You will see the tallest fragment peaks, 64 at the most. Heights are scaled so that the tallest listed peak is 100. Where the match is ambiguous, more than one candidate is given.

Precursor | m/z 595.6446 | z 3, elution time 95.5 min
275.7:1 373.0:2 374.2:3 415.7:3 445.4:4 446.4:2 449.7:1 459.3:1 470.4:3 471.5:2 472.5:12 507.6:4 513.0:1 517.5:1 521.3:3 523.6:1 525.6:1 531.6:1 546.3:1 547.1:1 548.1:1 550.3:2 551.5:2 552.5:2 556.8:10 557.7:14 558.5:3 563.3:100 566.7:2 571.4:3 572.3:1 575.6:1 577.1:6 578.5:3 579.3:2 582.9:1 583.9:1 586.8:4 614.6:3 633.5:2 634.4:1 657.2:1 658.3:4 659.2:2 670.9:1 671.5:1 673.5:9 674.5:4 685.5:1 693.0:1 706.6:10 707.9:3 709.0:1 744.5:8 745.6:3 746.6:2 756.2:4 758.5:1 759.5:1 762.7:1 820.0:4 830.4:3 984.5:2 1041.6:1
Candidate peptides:
1. KLEVYQS[Phospho]IADLAVGAK: confident
PTMs: phosphorylation on S7 | Chemical formula: C77H130N19O27P | Calculated monoisotopic mass: 1783.9121 Da | Error: -0.1 ppm | Explained intensity: 67% | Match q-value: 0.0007 | Precursor neutral mass: 1783.912 Da | Stretches of unproven order: K1-E3, Q6-I8, G14-K16
Fragment matches:
275.7 1 none
373.0 2 none
374.2 3 y4+
415.7 3 b7-H3PO4++
445.4 4 y5+
446.4 2 y5+ iso1
449.7 1 none
459.3 1 none
470.4 3 b4+
471.5 2 none
472.5 12 b8-H3PO4++
507.6 4 none
513.0 1 none
517.5 1 none
521.3 3 b8++
523.6 1 none
525.6 1 none
531.6 1 none
546.3 1 none
547.1 1 none
548.1 1 none
550.3 2 none
551.5 2 none
552.5 2 none
556.8 10 b9++
557.7 14 none
558.5 3 none
563.3 100 prec-H3PO4+++
566.7 2 none
571.4 3 none
572.3 1 none
575.6 1 none
577.1 6 y11++
578.5 3 none
579.3 2 none
582.9 1 none
583.9 1 none
586.8 4 none
614.6 3 b10++
633.5 2 none
634.4 1 none
657.2 1 none
658.3 4 none
659.2 2 none
670.9 1 none
671.5 1 none
673.5 9 y7+
674.5 4 y7+ iso1
685.5 1 none
693.0 1 none
706.6 10 b12++
707.9 3 y13++
709.0 1 none
744.5 8 y8+
745.6 3 y8+ iso1
746.6 2 none
756.2 4 b13++
758.5 1 none
759.5 1 none
762.7 1 none
820.0 4 none
830.4 3 b7-H3PO4+
984.5 2 none
1041.6 1 none

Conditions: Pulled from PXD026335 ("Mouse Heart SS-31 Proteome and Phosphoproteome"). Species: Mus musculus. Hearts ground in liquid nitrogen, lysed in 8 M urea, reduced, alkylated and trypsin-digested, then desalted on tC18. Phosphopeptides enriched by Fe-IMAC; nanoLC C18 90 min gradient on an Orbitrap Velos, top-20 CID data-dependent acquisition. The sample: material: heart; extract: phosphopeptide enrichment (Fe-IMAC); method: LTQ Orbitrap Velos, CID ion trap MS/MS. The enzyme used for digestion was trypsin. Note that fragmentation was by CID. Low-resolution MS/MS; allow 0.5 m/z on fragment masses.